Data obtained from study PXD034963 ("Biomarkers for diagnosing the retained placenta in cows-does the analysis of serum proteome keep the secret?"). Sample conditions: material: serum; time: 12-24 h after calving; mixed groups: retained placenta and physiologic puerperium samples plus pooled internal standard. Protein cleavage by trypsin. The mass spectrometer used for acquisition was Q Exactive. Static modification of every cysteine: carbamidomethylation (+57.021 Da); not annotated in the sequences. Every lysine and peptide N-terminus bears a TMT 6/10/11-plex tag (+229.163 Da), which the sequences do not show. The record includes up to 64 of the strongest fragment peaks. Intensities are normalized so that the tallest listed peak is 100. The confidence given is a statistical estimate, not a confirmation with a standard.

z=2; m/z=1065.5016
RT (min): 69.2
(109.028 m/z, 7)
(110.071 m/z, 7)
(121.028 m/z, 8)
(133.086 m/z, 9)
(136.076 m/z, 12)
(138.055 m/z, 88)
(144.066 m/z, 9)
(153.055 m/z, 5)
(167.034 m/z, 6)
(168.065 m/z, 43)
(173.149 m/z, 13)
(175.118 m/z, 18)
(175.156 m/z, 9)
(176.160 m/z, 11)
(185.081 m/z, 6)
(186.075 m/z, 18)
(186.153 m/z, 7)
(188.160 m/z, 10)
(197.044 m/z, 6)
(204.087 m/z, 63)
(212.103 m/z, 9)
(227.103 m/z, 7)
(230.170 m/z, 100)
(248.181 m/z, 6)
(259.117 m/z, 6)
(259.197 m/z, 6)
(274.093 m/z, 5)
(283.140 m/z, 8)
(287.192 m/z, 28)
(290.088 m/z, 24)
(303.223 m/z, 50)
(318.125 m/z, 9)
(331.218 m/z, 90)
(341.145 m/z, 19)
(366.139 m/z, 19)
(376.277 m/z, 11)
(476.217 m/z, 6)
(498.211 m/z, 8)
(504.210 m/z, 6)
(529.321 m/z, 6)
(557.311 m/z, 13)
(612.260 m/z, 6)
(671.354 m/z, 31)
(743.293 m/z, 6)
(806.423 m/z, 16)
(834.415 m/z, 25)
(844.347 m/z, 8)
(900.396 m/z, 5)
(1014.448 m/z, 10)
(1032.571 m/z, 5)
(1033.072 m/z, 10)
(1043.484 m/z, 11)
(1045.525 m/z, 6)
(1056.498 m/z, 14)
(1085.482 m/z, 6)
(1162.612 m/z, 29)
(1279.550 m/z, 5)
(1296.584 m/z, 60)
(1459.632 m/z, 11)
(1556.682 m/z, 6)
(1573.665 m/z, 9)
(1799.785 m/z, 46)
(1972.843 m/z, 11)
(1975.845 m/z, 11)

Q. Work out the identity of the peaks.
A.
230.17,intact tag
331.22,b1+
1296.58,y11+
303.22,a1+
1799.79,y15+
671.35,b4+
834.42,b5+
341.15,int. PEN
175.12,y1+
806.42,a5+
1056.50,precursor-H2O++
557.31,b3+
136.08,Y immonium
1459.63,y12+
1014.45,y8+
1573.67,y13+
318.13,y2-NH3+
212.10,int. PN
283.14,int. PNA
498.21,y3+
844.35,y6+
227.10,int. PE
612.26,y4+
743.29,y5+
1085.48,y9+
529.32,a3+
1045.53,b7+
1556.68,y13-NH3+
504.21,int. PENY
1279.55,y11-NH3+
900.40,y15++

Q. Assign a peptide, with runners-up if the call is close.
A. TPENYPNAGLTMNYCR
Confidence: firm, 99%

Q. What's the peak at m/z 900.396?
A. The ion y15++ gives the peak at m/z 900.396; it corresponds to the last 15 residues (PENYPNAGLTMNYCR), charge 2+.

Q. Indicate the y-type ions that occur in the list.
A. y1, y3, y4, y5, y6, y8, y9, y11, y12, y13 and y15.

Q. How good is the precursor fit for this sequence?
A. Calculated m/z: 1065.5009; error: +0.6 ppm.